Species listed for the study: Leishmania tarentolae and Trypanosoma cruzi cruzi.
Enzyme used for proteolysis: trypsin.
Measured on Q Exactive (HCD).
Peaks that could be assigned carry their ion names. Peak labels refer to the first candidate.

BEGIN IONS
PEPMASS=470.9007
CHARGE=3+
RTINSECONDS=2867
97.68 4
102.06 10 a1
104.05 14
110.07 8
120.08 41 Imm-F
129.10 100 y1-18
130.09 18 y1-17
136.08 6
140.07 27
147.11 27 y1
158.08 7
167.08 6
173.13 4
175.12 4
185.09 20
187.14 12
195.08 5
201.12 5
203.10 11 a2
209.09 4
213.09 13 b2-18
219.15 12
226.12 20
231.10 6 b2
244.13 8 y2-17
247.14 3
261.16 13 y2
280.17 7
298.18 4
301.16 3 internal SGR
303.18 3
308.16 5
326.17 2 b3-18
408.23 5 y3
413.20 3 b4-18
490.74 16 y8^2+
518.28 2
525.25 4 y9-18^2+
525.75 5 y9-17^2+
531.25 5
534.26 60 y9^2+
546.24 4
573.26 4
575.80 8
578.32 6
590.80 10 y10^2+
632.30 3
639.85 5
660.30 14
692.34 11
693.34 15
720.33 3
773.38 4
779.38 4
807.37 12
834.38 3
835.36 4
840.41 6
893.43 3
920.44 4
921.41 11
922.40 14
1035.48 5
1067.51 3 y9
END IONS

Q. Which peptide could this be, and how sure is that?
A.
* ETISGRTEEFNK [almost certain, 99%]